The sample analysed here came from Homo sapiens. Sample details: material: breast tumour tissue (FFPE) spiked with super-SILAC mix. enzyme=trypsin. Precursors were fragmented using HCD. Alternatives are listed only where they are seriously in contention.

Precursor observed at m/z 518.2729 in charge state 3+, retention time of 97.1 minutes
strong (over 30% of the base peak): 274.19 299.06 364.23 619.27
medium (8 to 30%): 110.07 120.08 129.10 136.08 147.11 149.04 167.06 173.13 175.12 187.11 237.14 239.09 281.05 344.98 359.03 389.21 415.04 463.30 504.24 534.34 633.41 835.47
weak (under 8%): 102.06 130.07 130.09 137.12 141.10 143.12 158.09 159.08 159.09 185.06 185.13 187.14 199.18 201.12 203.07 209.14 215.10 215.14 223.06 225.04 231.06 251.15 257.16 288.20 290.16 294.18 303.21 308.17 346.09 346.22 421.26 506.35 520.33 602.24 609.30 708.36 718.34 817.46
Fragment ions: y1 at 175.12; y2 at 274.19; y3 at 389.21; y4 at 504.24; y5 at 619.27; y6 at 718.34; b3 at 364.23; b4 at 463.30; b5 at 534.34; b6 at 633.41; b8 at 835.47; y1-NH3 at 158.09; y2-NH3 at 257.16; y5-NH3 at 602.24; b3-H2O at 346.22; b8-H2O at 817.46; a2 at 199.18; a5 at 506.35; int SD-H2O at 185.06; int VS at 187.11; int SD at 203.07; int HV-CO at 209.14; int DV at 215.10; int N(+0.98)D at 231.06; int HV at 237.14; int LH at 251.15; int HVA at 308.17; int N(+0.98)DD at 346.09; int LHVA at 421.26; imm(H) at 110.07
Candidate peptides:
#1 LLHVAVSDVN(+0.98)DDVR	near certain, 99%
Mods: deamidation on N10; Share of listed intensity explained: 51%; Bond coverage: 10 of 13; Source protein: 26S proteasome non-ATPase regulatory subunit 1 (PSMD1, Q99460); Position in protein: 602-615; Stretches of unproven order: L1-H3, S7-D8